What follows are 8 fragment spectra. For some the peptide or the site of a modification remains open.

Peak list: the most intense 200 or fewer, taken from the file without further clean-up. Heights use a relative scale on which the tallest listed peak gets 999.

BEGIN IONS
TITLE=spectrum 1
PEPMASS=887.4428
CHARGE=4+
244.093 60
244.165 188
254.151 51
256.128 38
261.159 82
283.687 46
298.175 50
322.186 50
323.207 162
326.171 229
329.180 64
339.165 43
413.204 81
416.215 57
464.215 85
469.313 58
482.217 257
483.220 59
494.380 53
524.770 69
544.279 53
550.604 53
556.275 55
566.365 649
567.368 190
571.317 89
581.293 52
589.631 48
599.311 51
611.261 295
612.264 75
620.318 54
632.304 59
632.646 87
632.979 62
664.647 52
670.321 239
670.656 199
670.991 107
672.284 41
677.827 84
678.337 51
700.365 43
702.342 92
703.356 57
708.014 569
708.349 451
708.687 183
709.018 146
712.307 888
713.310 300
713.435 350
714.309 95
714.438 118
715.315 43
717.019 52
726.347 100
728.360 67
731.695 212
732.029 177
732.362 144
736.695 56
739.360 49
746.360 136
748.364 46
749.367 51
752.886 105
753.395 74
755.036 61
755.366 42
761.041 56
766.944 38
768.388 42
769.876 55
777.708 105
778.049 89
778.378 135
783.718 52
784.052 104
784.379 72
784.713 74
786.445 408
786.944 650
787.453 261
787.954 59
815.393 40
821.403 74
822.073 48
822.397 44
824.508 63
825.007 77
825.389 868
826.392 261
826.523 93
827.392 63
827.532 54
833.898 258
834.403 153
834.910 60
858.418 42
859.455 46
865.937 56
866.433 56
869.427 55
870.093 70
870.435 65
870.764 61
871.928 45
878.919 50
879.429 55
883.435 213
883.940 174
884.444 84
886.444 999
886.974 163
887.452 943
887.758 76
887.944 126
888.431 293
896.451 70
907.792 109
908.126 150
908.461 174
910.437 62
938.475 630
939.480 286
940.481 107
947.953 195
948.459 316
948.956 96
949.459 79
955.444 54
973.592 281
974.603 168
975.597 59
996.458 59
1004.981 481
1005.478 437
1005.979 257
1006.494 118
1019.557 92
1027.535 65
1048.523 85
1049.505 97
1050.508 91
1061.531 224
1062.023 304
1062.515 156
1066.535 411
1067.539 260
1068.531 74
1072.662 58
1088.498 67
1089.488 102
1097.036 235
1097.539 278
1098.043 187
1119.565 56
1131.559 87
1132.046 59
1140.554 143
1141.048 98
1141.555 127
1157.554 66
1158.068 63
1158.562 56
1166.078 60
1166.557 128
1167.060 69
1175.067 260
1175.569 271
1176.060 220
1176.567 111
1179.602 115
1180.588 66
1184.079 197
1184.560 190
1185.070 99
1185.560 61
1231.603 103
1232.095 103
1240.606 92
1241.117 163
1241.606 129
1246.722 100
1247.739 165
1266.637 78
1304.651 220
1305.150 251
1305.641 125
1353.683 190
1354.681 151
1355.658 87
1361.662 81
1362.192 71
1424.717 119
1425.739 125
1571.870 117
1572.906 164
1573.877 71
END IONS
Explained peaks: 244.093 = int(EN), 256.128 = b5++, 322.186 = y2, 329.180 = int(SLQ), 413.204 = y6++, 416.215 = int(SSLQ), 482.217 = y3, 483.220 = y3 M+1, 524.770 = y8-H2O++, 556.275 = b15+++, 611.261 = y4, 612.264 = y4 M+1, 620.318 = b11++, 632.304 = b17+++, 632.646 = b17+++ M+1, 632.979 = b17+++ M+2, 670.321 = b18+++, 670.656 = b18+++ M+1, 670.991 = b18+++ M+2, 677.827 = b12++, 678.337 = b12++ M+1, 708.014 = b19+++, 708.349 = b19+++ M+1, 708.687 = b19+++ M+2, 709.018 = b19+++ M+3, 712.307 = y5, 713.310 = y5 M+1, 714.309 = y5 M+2, 715.315 = y5 M+3, 726.347 = b13++, 731.695 = b20+++, 732.029 = b20+++ M+1, 732.362 = b20+++ M+2, 739.360 = b7, 769.876 = b14++, 825.389 = y6, 826.392 = y6 M+1, 827.392 = y6 M+2, 833.898 = b15++, 834.403 = b15++ M+1, 834.910 = b15++ M+2, 870.093 = b24+++, 870.435 = b24+++ M+1, 870.764 = b24+++ M+2, 883.435 = b16++, 883.940 = b16++ M+1, 884.444 = b16++ M+2, 907.792 = b25+++, 908.126 = b25+++ M+1, 908.461 = b25+++ M+2, 938.475 = y7, 939.480 = y7 M+1, 940.481 = y7 M+2, 947.953 = b17++, 948.459 = b17++ M+1, 948.956 = b17++ M+2, 949.459 = b17++ M+3, 996.458 = b18-NH3++, 1004.981 = b18++, 1005.478 = b18++ M+1, 1005.979 = b18++ M+2, 1006.494 = b18++ M+3, 1048.523 = y8-H2O, 1049.505 = y8-NH3, 1050.508 = y8-NH3 M+1, 1061.531 = b19++, 1062.023 = b19++ M+1, 1062.515 = b19++ M+2, 1066.535 = y8, 1067.539 = y8 M+1, 1068.531 = y8 M+2, 1097.036 = b20++, 1097.539 = b20++ M+1, 1098.043 = b20++ M+2, 1131.559 = b21-H2O++, 1132.046 = b21-NH3++, 1140.554 = b21++, 1141.048 = b21++ M+1, 1141.555 = b21++ M+2, 1175.067 = b22-H2O++, 1175.569 = b22-H2O++ M+1, 1176.060 = b22-H2O++ M+2, 1176.567 = b22-H2O++ M+3, 1179.602 = y9, 1180.588 = y9 M+1, 1184.079 = b22++, 1231.603 = b23-H2O++, 1232.095 = b23-H2O++ M+1, 1240.606 = b23++, 1241.117 = b23++ M+1, 1241.606 = b23++ M+2, 1266.637 = y10, 1304.651 = b24++, 1305.150 = b24++ M+1, 1305.641 = b24++ M+2, 1353.683 = y11, 1354.681 = y11 M+1, 1424.717 = y12, 1425.739 = y12 M+1
Proposed peptide: KSSHAVELAC[Carbamidomethyl]RDPSQVENLASSLQLITEC[Carbamidomethyl]FR at M+1, probability 0.99

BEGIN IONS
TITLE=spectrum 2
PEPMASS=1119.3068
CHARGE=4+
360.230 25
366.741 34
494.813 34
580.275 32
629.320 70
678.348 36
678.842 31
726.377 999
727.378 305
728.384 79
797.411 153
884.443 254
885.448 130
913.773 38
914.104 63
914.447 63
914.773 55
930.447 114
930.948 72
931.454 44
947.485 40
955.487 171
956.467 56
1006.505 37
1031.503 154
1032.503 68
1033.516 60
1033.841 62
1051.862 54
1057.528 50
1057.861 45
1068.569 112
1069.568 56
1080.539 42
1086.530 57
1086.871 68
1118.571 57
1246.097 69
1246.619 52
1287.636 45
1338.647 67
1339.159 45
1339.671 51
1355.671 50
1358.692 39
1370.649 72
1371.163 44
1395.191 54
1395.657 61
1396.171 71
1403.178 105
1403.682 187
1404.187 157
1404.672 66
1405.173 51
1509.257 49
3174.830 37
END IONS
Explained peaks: nothing assigned
Proposed peptide: none found

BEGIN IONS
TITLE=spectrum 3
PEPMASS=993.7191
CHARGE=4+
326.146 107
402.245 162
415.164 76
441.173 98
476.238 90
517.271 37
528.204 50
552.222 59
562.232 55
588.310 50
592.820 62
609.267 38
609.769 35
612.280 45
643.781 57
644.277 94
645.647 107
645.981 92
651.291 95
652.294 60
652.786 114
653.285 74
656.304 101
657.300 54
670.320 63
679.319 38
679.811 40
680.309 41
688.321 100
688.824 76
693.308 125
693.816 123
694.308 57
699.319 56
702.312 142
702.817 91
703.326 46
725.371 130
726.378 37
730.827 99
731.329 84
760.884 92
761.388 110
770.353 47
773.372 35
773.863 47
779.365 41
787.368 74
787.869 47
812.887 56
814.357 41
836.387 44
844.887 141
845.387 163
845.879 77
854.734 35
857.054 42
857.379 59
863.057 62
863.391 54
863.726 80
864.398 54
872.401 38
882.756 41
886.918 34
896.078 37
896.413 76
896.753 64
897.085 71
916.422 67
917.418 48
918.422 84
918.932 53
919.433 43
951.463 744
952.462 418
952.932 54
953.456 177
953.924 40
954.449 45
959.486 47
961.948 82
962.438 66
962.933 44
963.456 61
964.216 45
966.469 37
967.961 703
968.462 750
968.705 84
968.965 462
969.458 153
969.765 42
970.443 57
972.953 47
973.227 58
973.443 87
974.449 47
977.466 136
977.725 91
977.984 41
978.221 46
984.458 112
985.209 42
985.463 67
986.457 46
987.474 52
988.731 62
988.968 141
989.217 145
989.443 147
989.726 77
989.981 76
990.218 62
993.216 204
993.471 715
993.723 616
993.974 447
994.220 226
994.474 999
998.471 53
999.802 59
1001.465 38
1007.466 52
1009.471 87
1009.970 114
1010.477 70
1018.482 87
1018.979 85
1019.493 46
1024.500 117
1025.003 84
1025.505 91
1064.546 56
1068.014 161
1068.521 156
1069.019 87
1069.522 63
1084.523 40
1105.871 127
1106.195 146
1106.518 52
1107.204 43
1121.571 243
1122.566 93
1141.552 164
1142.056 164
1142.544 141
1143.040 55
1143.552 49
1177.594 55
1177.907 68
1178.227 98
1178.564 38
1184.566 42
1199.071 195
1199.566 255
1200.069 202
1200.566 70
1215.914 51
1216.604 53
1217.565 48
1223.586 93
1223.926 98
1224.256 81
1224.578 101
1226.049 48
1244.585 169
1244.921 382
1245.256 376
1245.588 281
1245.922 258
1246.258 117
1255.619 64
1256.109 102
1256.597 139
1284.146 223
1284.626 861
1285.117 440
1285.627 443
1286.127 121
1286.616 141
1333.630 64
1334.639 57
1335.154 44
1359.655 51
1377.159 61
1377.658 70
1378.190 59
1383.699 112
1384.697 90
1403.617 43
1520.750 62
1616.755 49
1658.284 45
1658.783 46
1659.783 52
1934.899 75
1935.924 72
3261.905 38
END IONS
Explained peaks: nothing assigned
Proposed peptide: unassigned

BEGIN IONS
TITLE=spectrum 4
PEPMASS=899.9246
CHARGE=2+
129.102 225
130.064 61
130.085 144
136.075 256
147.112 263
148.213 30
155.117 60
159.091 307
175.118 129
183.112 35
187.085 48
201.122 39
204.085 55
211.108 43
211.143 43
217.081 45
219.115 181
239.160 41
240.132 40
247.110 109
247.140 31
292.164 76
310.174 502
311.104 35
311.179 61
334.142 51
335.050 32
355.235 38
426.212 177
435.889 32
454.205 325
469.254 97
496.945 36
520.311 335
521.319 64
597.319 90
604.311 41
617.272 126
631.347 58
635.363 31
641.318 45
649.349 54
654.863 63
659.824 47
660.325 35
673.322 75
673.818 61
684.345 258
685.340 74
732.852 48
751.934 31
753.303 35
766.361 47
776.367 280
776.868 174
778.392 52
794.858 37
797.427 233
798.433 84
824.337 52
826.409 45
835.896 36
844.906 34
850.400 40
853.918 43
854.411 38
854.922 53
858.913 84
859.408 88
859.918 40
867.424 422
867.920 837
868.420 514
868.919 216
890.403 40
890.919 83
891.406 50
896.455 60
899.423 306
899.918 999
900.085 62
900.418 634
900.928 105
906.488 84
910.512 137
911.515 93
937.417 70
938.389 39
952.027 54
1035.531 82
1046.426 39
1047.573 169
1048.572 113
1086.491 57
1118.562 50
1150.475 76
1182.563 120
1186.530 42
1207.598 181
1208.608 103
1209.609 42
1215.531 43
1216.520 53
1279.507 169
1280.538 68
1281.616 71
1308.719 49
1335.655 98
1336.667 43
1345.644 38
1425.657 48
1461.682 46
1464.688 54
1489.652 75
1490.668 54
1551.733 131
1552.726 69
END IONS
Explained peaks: 175.118 = y1, 183.112 = b2-CH4SO, 219.115 = a2, 247.110 = b2, 334.142 = b3, 469.254 = y3, 659.824 = y10-NH3++, 660.325 = y10-NH3++ M+1, 684.345 = y5, 685.340 = y5 M+1, 732.852 = y11++, 776.367 = y12++, 776.868 = y12++ M+1, 797.427 = y6, 798.433 = y6 M+1, 824.337 = b7-CH4SO, 867.424 = parent-CH4SO++, 867.920 = parent-CH4SO++ M+1, 868.420 = parent-CH4SO++ M+2, 868.919 = parent-CH4SO++ M+3, 899.423 = parent++, 899.918 = parent++ M+1, 900.418 = parent++ M+2, 900.928 = parent++ M+3, 910.512 = y7, 911.515 = y7 M+1, 937.417 = b8-CH4SO, 1047.573 = y8, 1048.572 = y8 M+1, 1207.598 = y9, 1208.608 = y9 M+1, 1209.609 = y9 M+2, 1335.655 = y10, 1336.667 = y10 M+1, 1464.688 = y11, 1551.733 = y12, 1552.726 = y12 M+1
Proposed peptide: M[Oxidation]VSEQC[Carbamidomethyl]HLLSQFFR at M+1, probability 0.99

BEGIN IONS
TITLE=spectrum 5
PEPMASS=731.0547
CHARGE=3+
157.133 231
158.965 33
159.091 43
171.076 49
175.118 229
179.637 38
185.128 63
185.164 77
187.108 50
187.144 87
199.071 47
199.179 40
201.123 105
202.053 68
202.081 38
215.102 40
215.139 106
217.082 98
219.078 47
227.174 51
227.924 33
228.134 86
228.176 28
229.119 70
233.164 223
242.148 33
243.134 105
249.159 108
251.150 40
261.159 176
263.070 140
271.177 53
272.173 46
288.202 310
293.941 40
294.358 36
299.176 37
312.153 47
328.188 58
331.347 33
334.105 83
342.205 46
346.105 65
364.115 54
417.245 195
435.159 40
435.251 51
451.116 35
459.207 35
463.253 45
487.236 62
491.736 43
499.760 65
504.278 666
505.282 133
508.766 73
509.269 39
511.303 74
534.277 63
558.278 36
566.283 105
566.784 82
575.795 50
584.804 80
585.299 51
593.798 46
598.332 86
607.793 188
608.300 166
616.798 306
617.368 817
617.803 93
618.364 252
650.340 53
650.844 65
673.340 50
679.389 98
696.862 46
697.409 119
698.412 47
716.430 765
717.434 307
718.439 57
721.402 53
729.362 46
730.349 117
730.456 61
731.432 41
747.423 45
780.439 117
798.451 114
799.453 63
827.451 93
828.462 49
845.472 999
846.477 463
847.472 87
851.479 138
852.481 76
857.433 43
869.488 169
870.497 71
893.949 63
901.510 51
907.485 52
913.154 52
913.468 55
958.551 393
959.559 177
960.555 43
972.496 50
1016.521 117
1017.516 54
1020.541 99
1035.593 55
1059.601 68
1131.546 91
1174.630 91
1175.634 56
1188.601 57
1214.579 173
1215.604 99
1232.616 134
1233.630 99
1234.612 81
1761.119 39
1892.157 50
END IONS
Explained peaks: 175.118 = y1, 187.108 = int(SV), 187.144 = int(TL-CO), 199.071 = int(DT-H2O), 199.179 = int(IL-CO), 201.123 = int(VT), 215.139 = int(TL), 217.082 = int(DT), 219.078 = int(AM[Oxidation]), 227.174 = int(IL), 229.119 = int(EV), 233.164 = a2, 243.134 = int(LE), 251.150 = int(LH), 261.159 = b2, 263.070 = int(M[Oxidation]D), 271.177 = y2-NH3, 288.202 = y2, 334.105 = int(AM[Oxidation]D), 342.205 = int(LEV), 346.105 = int(M[Oxidation]DT-H2O), 364.115 = int(M[Oxidation]DT), 417.245 = y3, 435.159 = int(TAM[Oxidation]D), 435.251 = b8++, 459.207 = int(DTLE), 499.760 = b9-H2O++, 504.278 = y4, 505.282 = y4 M+1, 508.766 = b9++, 509.269 = b9++ M+1, 511.303 = b4, 566.283 = b10++, 566.784 = b10++ M+1, 598.332 = b5, 607.793 = b11-H2O++, 608.300 = b11-H2O++ M+1, 616.798 = b11++, 617.368 = y5, 618.364 = y5 M+1, 673.340 = b12++, 679.389 = b6-H2O, 696.862 = y12++, 697.409 = b6, 698.412 = b6 M+1, 716.430 = y6, 717.434 = y6 M+1, 718.439 = y6 M+2, 780.439 = b7-H2O, 798.451 = b7, 799.453 = b7 M+1, 827.451 = y7-H2O, 828.462 = y7-H2O M+1, 845.472 = y7, 846.477 = y7 M+1, 847.472 = y7 M+2, 851.479 = b8-H2O, 852.481 = b8-H2O M+1, 869.488 = b8, 870.497 = b8 M+1, 958.551 = y8, 959.559 = y8 M+1, 960.555 = y8 M+2, 1016.521 = b9, 1017.516 = b9 M+1, 1059.601 = y9, 1131.546 = b10, 1174.630 = y10, 1175.634 = y10 M+1, 1214.579 = b11-H2O, 1232.616 = b11, 1233.630 = b11 M+1
Proposed peptide: FILHSVTAM[Oxidation]DTLEVISELR at M+1, probability 0.99

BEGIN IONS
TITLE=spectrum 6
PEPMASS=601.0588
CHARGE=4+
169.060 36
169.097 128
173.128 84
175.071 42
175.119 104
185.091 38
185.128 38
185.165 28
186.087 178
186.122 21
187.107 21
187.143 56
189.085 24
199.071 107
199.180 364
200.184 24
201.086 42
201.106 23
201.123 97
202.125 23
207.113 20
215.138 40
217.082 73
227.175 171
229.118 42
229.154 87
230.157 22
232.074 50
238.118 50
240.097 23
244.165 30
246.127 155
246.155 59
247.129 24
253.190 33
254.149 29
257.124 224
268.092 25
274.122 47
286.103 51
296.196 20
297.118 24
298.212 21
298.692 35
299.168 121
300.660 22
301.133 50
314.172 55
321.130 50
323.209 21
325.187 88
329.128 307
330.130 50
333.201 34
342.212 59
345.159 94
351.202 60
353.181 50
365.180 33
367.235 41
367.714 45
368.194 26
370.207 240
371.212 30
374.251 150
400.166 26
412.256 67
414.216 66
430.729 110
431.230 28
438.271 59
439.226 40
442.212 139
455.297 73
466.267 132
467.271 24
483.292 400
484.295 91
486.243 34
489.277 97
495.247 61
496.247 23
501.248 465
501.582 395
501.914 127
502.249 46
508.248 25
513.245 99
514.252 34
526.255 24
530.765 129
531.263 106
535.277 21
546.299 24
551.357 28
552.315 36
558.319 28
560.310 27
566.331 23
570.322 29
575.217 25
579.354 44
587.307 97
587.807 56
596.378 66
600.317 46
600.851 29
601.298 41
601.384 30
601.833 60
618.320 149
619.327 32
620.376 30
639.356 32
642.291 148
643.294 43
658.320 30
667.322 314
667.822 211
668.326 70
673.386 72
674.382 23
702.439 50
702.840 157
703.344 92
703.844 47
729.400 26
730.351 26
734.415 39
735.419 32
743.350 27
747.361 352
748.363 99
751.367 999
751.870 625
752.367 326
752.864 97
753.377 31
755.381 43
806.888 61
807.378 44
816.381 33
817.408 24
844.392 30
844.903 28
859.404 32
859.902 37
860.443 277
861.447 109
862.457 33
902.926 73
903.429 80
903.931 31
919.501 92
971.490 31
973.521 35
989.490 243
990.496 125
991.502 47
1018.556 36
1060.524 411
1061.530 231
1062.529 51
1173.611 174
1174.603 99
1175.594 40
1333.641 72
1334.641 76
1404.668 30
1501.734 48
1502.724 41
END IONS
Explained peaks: 169.097 = int(PA), 173.128 = int(LS-CO), 175.071 = int(SS), 175.119 = y1, 185.128 = int(IA), 186.087 = int(AN), 189.085 = int(SE-CO), 199.071 = int(SE-H2O), 199.180 = a2, 200.184 = a2 M+1, 201.086 = int(AE), 201.123 = int(LS), 202.125 = int(LS) M+1, 217.082 = int(SE), 227.175 = b2, 232.074 = int(AC[Carbamidomethyl]), 246.127 = int(C[Carbamidomethyl]L-CO), 246.155 = y2, 247.129 = int(C[Carbamidomethyl]L-CO) M+1, 257.124 = int(ANA), 274.122 = int(C[Carbamidomethyl]L), 298.212 = b3, 299.168 = int(IAN), 300.660 = y5-H2O++, 314.172 = int(LAE), 329.128 = int(PAC[Carbamidomethyl]), 330.130 = int(PAC[Carbamidomethyl]) M+1, 345.159 = int(AC[Carbamidomethyl]L), 365.180 = y6-H2O++, 370.207 = int(IANA), 371.212 = int(IANA) M+1, 374.251 = y3, 412.256 = b4, 430.729 = y7++, 431.230 = y7++ M+1, 442.212 = int(PAC[Carbamidomethyl]L), 455.297 = a5, 466.267 = b5-NH3, 467.271 = b5-NH3 M+1, 483.292 = b5, 484.295 = b5 M+1, 486.243 = y8-H2O++, 489.277 = y4, 495.247 = y8++, 501.248 = y13+++, 501.582 = y13+++ M+1, 501.914 = y13+++ M+2, 502.249 = y13+++ M+3, 513.245 = int(PAC[Carbamidomethyl]LA), 514.252 = int(PAC[Carbamidomethyl]LA) M+1, 530.765 = y9++, 531.263 = y9++ M+1, 579.354 = b6-NH3, 587.307 = y10++, 587.807 = y10++ M+1, 596.378 = b6, 618.320 = y5, 619.327 = y5 M+1, 642.291 = int(PAC[Carbamidomethyl]LAE), 643.294 = int(PAC[Carbamidomethyl]LAE) M+1, 658.320 = y11-H2O++, 667.322 = y11++, 667.822 = y11++ M+1, 668.326 = y11++ M+2, 702.840 = y12++, 703.344 = y12++ M+1, 703.844 = y12++ M+2, 747.361 = y6, 748.363 = y6 M+1, 751.367 = y13++, 751.870 = y13++ M+1, 752.367 = y13++ M+2, 752.864 = y13++ M+3, 806.888 = y14-H2O++, 807.378 = y14-NH3++, 859.404 = y15++, 859.902 = y15++ M+1, 860.443 = y7, 861.447 = y7 M+1, 862.457 = y7 M+2, 902.926 = y16++, 903.429 = y16++ M+1, 903.931 = y16++ M+2, 989.490 = y8, 990.496 = y8 M+1, 991.502 = y8 M+2, 1060.524 = y9, 1061.530 = y9 M+1, 1062.529 = y9 M+2, 1173.611 = y10, 1174.603 = y10 M+1, 1175.594 = y10 M+2, 1333.641 = y11, 1334.641 = y11 M+1, 1404.668 = y12, 1501.734 = y13, 1502.724 = y13 M+1
Proposed peptide: IIANALSSEPAC[Carbamidomethyl]LAEIEEDKAR at M+1, probability 0.99

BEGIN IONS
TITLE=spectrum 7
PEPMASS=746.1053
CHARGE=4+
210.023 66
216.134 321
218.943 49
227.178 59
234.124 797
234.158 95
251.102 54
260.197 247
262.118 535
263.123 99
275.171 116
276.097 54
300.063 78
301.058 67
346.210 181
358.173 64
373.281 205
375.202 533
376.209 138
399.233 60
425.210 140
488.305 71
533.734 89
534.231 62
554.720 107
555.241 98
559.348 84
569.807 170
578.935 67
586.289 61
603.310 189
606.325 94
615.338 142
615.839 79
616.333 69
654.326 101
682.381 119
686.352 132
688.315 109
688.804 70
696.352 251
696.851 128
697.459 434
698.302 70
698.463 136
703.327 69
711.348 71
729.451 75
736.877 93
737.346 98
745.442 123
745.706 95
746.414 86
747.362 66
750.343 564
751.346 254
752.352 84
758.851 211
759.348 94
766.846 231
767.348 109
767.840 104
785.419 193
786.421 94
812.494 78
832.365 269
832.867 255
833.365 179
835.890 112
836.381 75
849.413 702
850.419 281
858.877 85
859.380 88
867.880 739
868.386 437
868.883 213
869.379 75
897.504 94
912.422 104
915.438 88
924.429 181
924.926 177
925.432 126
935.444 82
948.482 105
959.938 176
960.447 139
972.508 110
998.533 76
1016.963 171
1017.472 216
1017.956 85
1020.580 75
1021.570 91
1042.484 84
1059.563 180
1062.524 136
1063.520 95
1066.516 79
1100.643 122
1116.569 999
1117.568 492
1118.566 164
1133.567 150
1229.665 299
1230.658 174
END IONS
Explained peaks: 216.134 = b2, 227.178 = int(LL), 275.171 = y2, 276.097 = int(M[Oxidation]Q), 346.210 = y3, 425.210 = y7++, 555.241 = b14+++, 578.935 = b15+++, 586.289 = y5-NH3, 603.310 = y5, 682.381 = int(PDKDLL), 686.352 = y6-CH4SO, 711.348 = b19+++, 750.343 = y6, 751.346 = y6 M+1, 752.352 = y6 M+2, 766.846 = b13++, 767.348 = b13++ M+1, 767.840 = b13++ M+2, 785.419 = y7-CH4SO, 786.421 = y7-CH4SO M+1, 832.365 = b14++, 832.867 = b14++ M+1, 833.365 = b14++ M+2, 849.413 = y7, 850.419 = y7 M+1, 858.877 = b15-H2O++, 859.380 = b15-H2O++ M+1, 867.880 = b15++, 868.386 = b15++ M+1, 868.883 = b15++ M+2, 869.379 = b15++ M+3, 897.504 = b8, 924.429 = b16++, 924.926 = b16++ M+1, 925.432 = b16++ M+2, 948.482 = y8, 959.938 = b17++, 960.447 = b17++ M+1, 998.533 = y9-CH4SO, 1016.963 = b18++, 1017.472 = b18++ M+1, 1062.524 = y9, 1063.520 = y9 M+1, 1066.516 = b19++, 1133.567 = y10
Proposed peptide: SKPDKDLLM[Oxidation]EEDDMALANVVM[Oxidation]QEAQK at M+1, probability 0.60; else SKPDKDLLMEEDDM[Oxidation]ALANVVM[Oxidation]QEAQK at M+1, probability 0.35
The doubt is over which residue is modified.

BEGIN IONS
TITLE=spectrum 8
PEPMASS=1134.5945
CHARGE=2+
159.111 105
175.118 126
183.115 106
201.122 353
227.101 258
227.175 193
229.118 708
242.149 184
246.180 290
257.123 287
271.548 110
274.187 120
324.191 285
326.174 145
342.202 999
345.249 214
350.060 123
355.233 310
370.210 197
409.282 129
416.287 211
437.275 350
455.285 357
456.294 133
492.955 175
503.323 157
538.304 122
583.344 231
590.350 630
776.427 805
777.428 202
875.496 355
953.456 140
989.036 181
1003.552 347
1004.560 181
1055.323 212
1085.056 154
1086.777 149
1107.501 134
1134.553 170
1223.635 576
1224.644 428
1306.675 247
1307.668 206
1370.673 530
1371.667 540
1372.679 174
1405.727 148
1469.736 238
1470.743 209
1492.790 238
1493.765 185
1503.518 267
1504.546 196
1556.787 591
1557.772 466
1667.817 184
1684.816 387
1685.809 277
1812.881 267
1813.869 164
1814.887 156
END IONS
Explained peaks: 201.122 = a2, 227.175 = int(LL), 229.118 = b2, 242.149 = int(LQ), 246.180 = y2, 257.123 = int(QQ), 324.191 = b3-H2O, 342.202 = b3, 345.249 = y3, 355.233 = int(LLQ), 370.210 = int(LQQ), 416.287 = y4, 437.275 = b4-H2O, 455.285 = b4, 456.294 = b4 M+1, 503.323 = y5, 583.344 = b5, 590.350 = y6, 776.427 = y7, 777.428 = y7 M+1, 875.496 = y8, 1003.552 = y9, 1004.560 = y9 M+1, 1223.635 = y11, 1224.644 = y11 M+1, 1306.675 = y12-CH4SO, 1307.668 = y12-CH4SO M+1, 1370.673 = y12, 1371.667 = y12 M+1, 1372.679 = y12 M+2, 1405.727 = y13-CH4SO, 1469.736 = y13, 1470.743 = y13 M+1, 1492.790 = y14-CH4SO, 1556.787 = y14, 1557.772 = y14 M+1, 1667.817 = y15-NH3, 1684.816 = y15, 1685.809 = y15 M+1, 1812.881 = y16, 1813.869 = y16 M+1, 1814.887 = y16 M+2
Proposed peptide: EVLLQQSVM[Oxidation]GYQVWSSAVVK at M+1, probability 0.99

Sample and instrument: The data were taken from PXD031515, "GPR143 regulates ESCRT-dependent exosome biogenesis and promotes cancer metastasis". The sample was taken from Homo sapiens. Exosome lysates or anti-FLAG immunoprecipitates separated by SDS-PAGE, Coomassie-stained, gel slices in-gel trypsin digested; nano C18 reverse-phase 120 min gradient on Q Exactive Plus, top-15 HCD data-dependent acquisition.